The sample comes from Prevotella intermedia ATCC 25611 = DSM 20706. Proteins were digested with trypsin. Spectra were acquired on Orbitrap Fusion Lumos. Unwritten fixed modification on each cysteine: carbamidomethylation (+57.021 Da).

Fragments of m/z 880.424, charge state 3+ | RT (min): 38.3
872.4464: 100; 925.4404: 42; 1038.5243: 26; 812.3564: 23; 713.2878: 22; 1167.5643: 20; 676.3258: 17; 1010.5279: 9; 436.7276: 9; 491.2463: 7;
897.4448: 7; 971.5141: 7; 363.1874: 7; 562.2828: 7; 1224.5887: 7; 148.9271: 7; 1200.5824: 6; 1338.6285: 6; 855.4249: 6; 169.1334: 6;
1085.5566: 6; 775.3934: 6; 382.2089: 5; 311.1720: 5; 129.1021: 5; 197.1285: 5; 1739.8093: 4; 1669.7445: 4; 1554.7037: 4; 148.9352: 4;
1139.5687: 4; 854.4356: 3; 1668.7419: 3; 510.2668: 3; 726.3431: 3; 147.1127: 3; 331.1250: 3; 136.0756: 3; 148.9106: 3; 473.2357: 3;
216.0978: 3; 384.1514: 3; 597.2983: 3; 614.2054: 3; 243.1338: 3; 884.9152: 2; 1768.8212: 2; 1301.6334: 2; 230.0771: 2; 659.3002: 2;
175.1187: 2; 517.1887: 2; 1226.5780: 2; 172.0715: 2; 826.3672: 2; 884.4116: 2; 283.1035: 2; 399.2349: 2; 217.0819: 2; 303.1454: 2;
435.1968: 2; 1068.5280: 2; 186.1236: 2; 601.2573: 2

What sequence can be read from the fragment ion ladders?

Charge 3+ and m/z 880.424 put the neutral mass of the precursor at 2638.250 Da.

y ions read from the C-terminal end; the starting point is water plus a proton (19.018):
y1 147.1127: +128.0949 = K
y3 363.1874: +216.0747 = a gap, perhaps D + T, or E + S
y4 491.2463: +128.0589 = Q
y5 562.2828: +71.0365 = A
y6 676.3258: +114.0430 = N
y7 775.3934: +99.0676 = V
y8 872.4464: +97.0530 = P
y9 971.5141: +99.0677 = V
y10 1085.5566: +114.0425 = N
y11 1200.5824: +115.0258 = D
y12 1301.6334: +101.0510 = T
Mass difference, last y ion to MH+: 1337.62 = a stretch that the mass alone does not identify

Stepping through the b ions from the N-terminus, beginning from a proton (1.007):
b(n) 435.1968: +434.1895 = a stretch that the mass alone does not identify
b(n) 713.2878: +278.0910 = a gap, perhaps D + Y, or F + M, or M + M(+15.99)
b(n) 812.3564: +99.0686 = V
b(n) 925.4404: +113.0840 = L/I
b(n) 1038.5243: +113.0839 = L/I
b(n) 1167.5643: +129.0400 = E
b(n) 1224.5887: +57.0244 = G
b(n) 1338.6285: +114.0398 = N
b(n) 1554.7037: +216.0752 = a gap, perhaps D + T, or E + S
b(n) 1668.7419: +114.0382 = N

Reading, N- to C-terminus: <434.1895><278.0910>VLLEGNTDNVPVNAQ<216.0747>K (unresolved stretches are given as masses). L stands for leucine or isoleucine, which have the same mass.

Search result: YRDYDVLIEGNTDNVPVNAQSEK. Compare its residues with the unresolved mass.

YRD weighs 434.191, for the gap of 434.1895.
YD weighs 278.090, for the gap of 278.0910.
SE weighs 216.075, for the gap of 216.0747.
Peptide mass: 2638.251 Da (calculated).

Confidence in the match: 0.99
Assigned peaks: 129.10 is y1-H2O+; 136.08 is imm Y; 147.11 is y1+; 169.13 is internal-VP-CO; 172.07 is internal-GN; 197.13 is internal-VP; 216.10 is internal-NT; 217.08 is internal-TD; 230.08 is internal-DN; 243.13 is internal-IE; 303.15 is b2-NH3+; 311.17 is internal-NVP; 331.13 is internal-NTD; 363.19 is y3+; 382.21 is internal-PVNA; 435.20 is b3+; 436.73 is y8++; 473.24 is y4-H2O+; 491.25 is y4+; 510.27 is internal-PVNAQ; 562.28 is y5+; 597.30 is internal-PVNAQS; 659.30 is y6-NH3+; 676.33 is y6+; 713.29 is b5+; 775.39 is y7+; 812.36 is b6+; 826.37 is b14-NH3++; 854.44 is y8-H2O+; 855.42 is y8-NH3+; 872.45 is y8+; 884.41 is b15++; 884.92 is b15++ isotope; 897.44 is a7+; 925.44 is b7+; 971.51 is y9+; 1010.53 is a8+; 1038.52 is b8+; 1068.53 is y10-NH3+; 1085.56 is y10+; 1139.57 is a9+; 1167.56 is b9+; 1200.58 is y11+; 1224.59 is b10+; 1301.63 is y12+; 1338.63 is b11+; 1554.70 is b13+; 1668.74 is b14+; 1669.74 is b14+ isotope